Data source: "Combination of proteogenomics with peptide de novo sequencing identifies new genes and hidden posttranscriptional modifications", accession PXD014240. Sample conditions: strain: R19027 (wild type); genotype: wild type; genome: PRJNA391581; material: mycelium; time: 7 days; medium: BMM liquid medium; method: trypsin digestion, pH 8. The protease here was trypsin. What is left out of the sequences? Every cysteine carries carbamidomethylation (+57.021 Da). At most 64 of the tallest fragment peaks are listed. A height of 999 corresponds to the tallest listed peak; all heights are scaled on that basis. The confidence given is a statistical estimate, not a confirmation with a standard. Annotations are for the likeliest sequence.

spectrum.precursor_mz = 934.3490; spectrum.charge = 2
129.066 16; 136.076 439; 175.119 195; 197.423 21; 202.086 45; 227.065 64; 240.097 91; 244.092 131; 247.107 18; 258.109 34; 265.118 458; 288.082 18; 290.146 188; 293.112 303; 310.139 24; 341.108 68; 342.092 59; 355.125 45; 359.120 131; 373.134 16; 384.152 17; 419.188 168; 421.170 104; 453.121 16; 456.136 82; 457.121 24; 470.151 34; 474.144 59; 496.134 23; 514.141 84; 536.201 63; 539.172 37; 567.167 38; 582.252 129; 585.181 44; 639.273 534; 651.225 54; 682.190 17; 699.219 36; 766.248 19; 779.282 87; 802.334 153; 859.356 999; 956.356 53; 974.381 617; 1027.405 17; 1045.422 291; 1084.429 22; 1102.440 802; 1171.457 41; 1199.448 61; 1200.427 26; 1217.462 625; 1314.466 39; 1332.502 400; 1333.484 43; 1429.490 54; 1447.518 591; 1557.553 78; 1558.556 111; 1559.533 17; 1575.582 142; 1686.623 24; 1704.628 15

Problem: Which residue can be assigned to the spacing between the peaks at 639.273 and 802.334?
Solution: Here the gap is 163.061, a match for tyrosine (Y) with its residue mass of 163.063.

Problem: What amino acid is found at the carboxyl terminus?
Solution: Arginine (R)

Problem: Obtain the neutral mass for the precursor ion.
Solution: In daltons, 1866.683, from (m/z − 1.00728) × 2.

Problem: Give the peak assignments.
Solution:
y1 +R	175.119
y2 +D	290.146
y3 +E	419.188
y4 +Y	582.252
y5 +G	639.273
y6 +Y	802.334
y7 +G	859.356
y8 +D	974.381
y9 +A	1045.422
y10 +G	1102.440
y11 +N(deam)	1217.462
y12 +D	1332.502
y13 +D	1447.518
y14 +Q	1575.582
y15 +E	1704.628
b2 +YE	293.112
b3 +Q	421.170
b4 +D	536.201
b5 +D	651.225
b6 +N(deam)	766.248
y9-18	1027.405
y10-18	1084.429
y11-18	1199.448
y14-17	1558.556
y14-18(2+)	779.282
y15-18	1686.623
a2	265.118
internal GA	129.066
internal EQ-18	240.097
internal QD	244.092
internal EQ	258.109
internal DN(deam)G	288.082
internal EQD-18	355.125
internal QDD	359.120
internal EQD	373.134
internal YGY	384.152
internal QDDN(deam)	474.144
Imm-Y	136.076

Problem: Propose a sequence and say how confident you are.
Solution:
1. YEQDDN(deam)GADGYGYEDR, 99%

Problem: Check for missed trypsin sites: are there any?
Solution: None present.